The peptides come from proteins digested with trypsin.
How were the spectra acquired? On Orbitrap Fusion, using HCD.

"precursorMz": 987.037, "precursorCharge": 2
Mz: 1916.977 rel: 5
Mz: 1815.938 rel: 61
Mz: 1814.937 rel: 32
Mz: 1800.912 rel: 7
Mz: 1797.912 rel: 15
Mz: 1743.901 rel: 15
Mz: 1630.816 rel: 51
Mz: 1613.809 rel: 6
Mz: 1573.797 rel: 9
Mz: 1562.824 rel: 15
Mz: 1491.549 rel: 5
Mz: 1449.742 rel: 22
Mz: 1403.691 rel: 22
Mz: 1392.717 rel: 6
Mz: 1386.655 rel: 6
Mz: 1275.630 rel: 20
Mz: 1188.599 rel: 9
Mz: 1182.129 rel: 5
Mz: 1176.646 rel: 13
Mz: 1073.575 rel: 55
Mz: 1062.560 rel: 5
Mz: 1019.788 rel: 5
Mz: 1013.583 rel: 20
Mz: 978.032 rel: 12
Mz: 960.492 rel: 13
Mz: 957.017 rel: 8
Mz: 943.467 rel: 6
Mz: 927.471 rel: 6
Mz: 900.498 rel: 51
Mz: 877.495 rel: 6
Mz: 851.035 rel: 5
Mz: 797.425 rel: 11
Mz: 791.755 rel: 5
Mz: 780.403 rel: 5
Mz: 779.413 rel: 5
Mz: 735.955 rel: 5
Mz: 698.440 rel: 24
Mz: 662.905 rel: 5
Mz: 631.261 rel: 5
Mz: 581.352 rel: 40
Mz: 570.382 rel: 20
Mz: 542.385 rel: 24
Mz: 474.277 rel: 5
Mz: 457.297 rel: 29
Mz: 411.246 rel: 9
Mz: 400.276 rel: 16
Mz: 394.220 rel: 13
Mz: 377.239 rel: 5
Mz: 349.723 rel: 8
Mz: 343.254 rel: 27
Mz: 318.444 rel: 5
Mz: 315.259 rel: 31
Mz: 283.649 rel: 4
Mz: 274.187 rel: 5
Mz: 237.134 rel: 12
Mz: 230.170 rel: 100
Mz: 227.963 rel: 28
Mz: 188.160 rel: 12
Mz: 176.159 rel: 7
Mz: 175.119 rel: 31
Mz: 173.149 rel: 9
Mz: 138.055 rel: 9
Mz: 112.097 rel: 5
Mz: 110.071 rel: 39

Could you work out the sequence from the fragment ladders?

Precursor neutral mass is 1972.059 Da (m/z 987.037, charge state 2+).

y series, C-terminal end first, starting from the mass of water plus a proton (19.018):
y1 175.119: +156.101 = R
y2 274.187: +99.068 = V
y3 411.246: +137.059 = H
y5 581.352: +170.106 = possibly A + V, or G + L/I
y7 797.425: +216.073 = possibly D + T, or E + S
y8 960.492: +163.067 = Y
y9 1073.575: +113.083 = L/I
y10 1188.599: +115.024 = D
y11 1275.630: +87.031 = S
y12 1403.691: +128.061 = Q
y14 1573.797: +170.106 = possibly A + V, or G + L/I
y15 1630.816: +57.019 = G
Last y ion to whole peptide (MH+): 342.25 = L/I with the terminal +229.16

The b series goes from the N-terminus, and its starting value is a proton (1.007):
b1 343.254: +342.247 = L/I with the terminal +229.16
b2 400.276: +57.022 = G
b3 457.297: +57.021 = G
b4 570.382: +113.085 = L/I
b5 698.440: +128.058 = Q
b7 900.498: +202.058 = possibly A + M, or D + S
b8 1013.583: +113.085 = L/I
b9 1176.646: +163.063 = Y
b11 1392.717: +216.071 = possibly D + T, or E + S
b12 1449.742: +57.025 = G
b13 1562.824: +113.082 = L/I
Difference between MH+ less water and the last b ion: 392.23 = a gap (residues unknown)

Together the steps give (+229.16)-LGGLQSDLY(216.071 Da)GLHVR, with each open stretch written as its mass. L = Leu or Ile.

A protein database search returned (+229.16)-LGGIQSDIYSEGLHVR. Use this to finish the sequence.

216.071 Da is SE, whose residues add up to 216.075.
Total: 1972.058 Da calculated, 1972.059 Da from the precursor.

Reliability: almost certain, 99%
What each peak is:
ion	m/z
y1	175.119
y2	274.187
y3	411.246
y5	581.352
y7	797.425
y8	960.492
y9	1073.575
y10	1188.599
y11	1275.630
y12	1403.691
y14	1573.797
y15	1630.816
b1	343.254
b2	400.276
b3	457.297
b4	570.382
b5	698.440
b7	900.498
b8	1013.583
b9	1176.646
b11	1392.717
b12	1449.742
b13	1562.824
y3-NH3	394.220
y7-H2O	779.413
y7-NH3	780.403
y8-NH3	943.467
y12-NH3	1386.655
a1	315.259
a4	542.385
p-H2O²⁺	978.032
internal HV	237.134
imm H	110.071
whole tag	230.170